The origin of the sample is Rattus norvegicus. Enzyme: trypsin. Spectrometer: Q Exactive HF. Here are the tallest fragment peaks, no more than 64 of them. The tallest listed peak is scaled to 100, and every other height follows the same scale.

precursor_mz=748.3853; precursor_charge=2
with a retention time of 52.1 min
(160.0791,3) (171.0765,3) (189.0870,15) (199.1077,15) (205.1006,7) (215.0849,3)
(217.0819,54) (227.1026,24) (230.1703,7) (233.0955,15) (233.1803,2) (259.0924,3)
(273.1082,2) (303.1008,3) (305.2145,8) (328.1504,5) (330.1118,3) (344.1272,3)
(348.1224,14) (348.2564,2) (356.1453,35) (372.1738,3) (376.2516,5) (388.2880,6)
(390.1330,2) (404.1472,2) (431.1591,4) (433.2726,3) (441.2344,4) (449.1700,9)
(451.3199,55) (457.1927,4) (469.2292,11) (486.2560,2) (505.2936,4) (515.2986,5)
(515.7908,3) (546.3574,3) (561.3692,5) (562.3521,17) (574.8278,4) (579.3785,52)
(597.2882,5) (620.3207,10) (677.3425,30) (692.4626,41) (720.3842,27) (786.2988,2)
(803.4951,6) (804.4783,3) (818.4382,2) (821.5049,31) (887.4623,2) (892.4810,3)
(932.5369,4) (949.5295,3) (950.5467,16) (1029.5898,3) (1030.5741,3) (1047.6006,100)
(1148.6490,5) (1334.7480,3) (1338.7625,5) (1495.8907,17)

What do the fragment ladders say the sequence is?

Precursor neutral mass is 1494.756 Da (m/z 748.3853, charge state 2+).

y-ion ladder, read starting at the C-terminus, from H2O plus a proton (19.018):
y1 451.3199: +432.3021 = K(+304.21)
y2 579.3785: +128.0586 = Q
y3 692.4626: +113.0841 = L/I
y4 821.5049: +129.0423 = E
y5 950.5467: +129.0418 = E
y6 1047.6006: +97.0539 = P
y7 1148.6490: +101.0484 = T
From the last y ion to the whole peptide (MH+): 347.11 = residues left unassigned

The b ladder begins at 1.007 (a proton) and is read from the N-terminus:
b2 217.0819: +216.0746 = a gap that may be D + T, or E + S (this step gives no order)
b3 348.1224: +131.0405 = M
b4 449.1700: +101.0476 = T

That gives [216.0746]MTPEELQK(+304.21); these steps do not settle the rest. I and L are not distinguished.

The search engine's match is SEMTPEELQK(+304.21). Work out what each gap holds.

Gap 216.0746 -> SE (216.075)
Total: 1494.756 Da calculated, 1494.756 Da from the precursor.

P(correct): 99%
Peak labels: [(451.32, "y1"), (579.38, "y2"), (692.46, "y3"), (821.50, "y4"), (950.55, "y5"), (1047.60, "y6"), (1148.65, "y7"), (574.83, "y7++"), (217.08, "b2"), (348.12, "b3"), (449.17, "b4"), (561.37, "y2-H2O"), (562.35, "y2-NH3"), (803.50, "y4-H2O"), (804.48, "y4-NH3"), (932.54, "y5-H2O"), (1029.59, "y6-H2O"), (1030.57, "y6-NH3"), (515.30, "y6-H2O++"), (515.79, "y6-NH3++"), (330.11, "b3-H2O"), (431.16, "b4-H2O"), (786.30, "b7-H2O"), (189.09, "a2"), (199.11, "int TP"), (205.10, "int MT-CO"), (215.08, "int MT-H2O"), (227.10, "int PE"), (233.10, "int MT"), (259.09, "int EE"), (328.15, "int TPE"), (356.15, "int PEE"), (372.17, "int EEL"), (457.19, "int TPEE"), (469.23, "int PEEL"), (597.29, "int PEELQ"), (305.21, "tag ion")]